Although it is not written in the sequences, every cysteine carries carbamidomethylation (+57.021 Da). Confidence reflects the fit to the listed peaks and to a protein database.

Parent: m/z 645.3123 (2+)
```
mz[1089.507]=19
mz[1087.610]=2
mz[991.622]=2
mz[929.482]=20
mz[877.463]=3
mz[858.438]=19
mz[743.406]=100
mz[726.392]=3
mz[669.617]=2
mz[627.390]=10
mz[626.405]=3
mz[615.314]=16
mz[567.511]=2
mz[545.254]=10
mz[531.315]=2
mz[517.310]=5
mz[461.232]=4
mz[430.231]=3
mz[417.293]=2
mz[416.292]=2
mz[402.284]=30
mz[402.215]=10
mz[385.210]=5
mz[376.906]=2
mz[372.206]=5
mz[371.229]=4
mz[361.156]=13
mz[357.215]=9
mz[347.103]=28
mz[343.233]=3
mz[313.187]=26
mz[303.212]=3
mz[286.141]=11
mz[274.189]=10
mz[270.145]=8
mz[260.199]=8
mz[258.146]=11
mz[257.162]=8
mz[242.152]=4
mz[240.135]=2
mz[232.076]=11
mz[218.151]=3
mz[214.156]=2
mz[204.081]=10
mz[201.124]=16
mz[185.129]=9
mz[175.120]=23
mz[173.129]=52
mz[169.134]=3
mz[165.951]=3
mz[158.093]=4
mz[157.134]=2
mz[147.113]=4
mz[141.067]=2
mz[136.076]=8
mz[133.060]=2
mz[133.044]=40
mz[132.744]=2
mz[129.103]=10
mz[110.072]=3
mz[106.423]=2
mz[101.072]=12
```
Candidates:
1) SLCADPEDVRK - very high
PTMs: only the fixed ones
Calculated mass: 1288.6082 Da
Precursor error: +1.5 ppm
Matched intensity: 57%
Cleavages seen: 8 of 10
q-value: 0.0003
Source protein: UDP-4-amino-4, 6-dideoxy-N-acetyl-beta-L-altrosamine transaminase (BKP66_08805, A0AAP7N7W1)
Protein positions: 95-105
Species: Bacillus amyloliquefaciens
Observed mass: 1288.610 Da
Order not shown by the fragments: S1-L2, P6-E7
Ions assigned:
129.103 y1-H2O+
133.044 immonium C(cam)
147.113 y1+
173.129 a2+
201.124 b2+
204.081 internal-CA-CO
232.076 internal-CA
303.212 y2+
347.103 internal-CAD
361.156 b3+
372.206 y6++
402.284 y3+
517.310 y4+
545.254 y9++
743.406 y6+
858.438 y7+
1089.507 y9+

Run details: Taxon: Bacillus amyloliquefaciens. Shotgun proteomic profiling of the secreted proteins of the biocontrol strain Bacillus amyloliquefaciens Ba168 to identify antimicrobial proteins active against apple blue mold (Penicillium expansum). A single culture supernatant protein sample was analysed; no comparative groups. The protease here was trypsin. Data were collected on Q Exactive.